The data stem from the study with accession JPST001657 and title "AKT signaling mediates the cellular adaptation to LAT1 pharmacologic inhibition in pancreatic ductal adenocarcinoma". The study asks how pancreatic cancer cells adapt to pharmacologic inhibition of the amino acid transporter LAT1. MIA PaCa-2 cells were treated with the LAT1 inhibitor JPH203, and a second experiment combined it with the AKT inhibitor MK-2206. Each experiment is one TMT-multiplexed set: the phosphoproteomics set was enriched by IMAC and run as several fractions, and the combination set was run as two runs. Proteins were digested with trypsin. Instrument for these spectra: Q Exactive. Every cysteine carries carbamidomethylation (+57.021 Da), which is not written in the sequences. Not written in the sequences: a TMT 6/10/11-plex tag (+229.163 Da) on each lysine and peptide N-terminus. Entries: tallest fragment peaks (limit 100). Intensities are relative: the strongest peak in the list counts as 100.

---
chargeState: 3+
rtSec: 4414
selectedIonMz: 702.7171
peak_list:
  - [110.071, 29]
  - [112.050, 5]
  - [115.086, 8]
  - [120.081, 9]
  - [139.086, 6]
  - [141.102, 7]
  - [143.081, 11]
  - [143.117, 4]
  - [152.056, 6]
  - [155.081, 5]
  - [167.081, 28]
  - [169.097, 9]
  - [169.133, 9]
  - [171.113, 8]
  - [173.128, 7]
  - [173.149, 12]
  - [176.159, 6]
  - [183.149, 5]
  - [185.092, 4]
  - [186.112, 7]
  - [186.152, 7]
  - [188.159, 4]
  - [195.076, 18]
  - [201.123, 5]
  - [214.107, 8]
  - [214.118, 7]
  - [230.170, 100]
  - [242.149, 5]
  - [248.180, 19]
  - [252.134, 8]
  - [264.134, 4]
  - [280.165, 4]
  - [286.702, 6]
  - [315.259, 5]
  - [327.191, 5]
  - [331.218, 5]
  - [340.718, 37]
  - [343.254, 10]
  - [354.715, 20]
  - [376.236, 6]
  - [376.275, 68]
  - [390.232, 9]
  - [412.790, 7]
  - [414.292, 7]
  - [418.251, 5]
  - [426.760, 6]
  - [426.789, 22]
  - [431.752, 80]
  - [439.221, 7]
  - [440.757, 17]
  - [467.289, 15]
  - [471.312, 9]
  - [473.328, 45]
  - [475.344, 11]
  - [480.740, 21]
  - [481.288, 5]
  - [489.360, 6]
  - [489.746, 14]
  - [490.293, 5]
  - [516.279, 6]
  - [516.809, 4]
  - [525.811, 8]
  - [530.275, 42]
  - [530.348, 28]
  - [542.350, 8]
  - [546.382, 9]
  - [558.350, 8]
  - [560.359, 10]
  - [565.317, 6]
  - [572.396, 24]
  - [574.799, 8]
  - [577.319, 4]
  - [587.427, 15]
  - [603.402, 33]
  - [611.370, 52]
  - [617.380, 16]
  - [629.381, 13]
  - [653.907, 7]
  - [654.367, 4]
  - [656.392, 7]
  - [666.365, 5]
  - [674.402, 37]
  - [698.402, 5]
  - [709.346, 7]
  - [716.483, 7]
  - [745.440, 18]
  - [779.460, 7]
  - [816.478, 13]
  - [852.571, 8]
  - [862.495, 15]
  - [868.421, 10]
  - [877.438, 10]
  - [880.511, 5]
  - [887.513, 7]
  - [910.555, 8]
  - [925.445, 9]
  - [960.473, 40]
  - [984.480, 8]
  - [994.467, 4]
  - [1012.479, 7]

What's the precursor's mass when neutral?
Neutral mass: 2105.129 Da; formula: (m/z − 1.00728) × 3.

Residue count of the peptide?
19 residues long.

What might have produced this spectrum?
LAGAS[Phospho]PATVAAAAAGSGPK
Confidence: near certain, 99%

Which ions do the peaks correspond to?
y1 376.28 | y2 473.33 | y3 530.35 | y4 617.38 | y5 674.40 | y6 745.44 | y7 816.48 | y8 887.51 | b1 343.25 | b2 414.29 | b3 471.31 | b4 542.35 | b5 709.35 | b7 877.44 | y5-H2O 656.39 | b5-H3PO4 611.37 | b7-H3PO4 779.46 | b8-H3PO4 880.51 | b8-H2O 960.47 | a1 315.26 | int AAA 214.12 | int VAA 242.15 | tag ion 230.17

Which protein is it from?
Isoform 2 of Protein flightless-1 homolog (FLII, Q13045-2), residues 348 to 366.

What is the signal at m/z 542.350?
The peak at m/z 542.350 is b4: the first 4 residues (LAGA), charge 1+.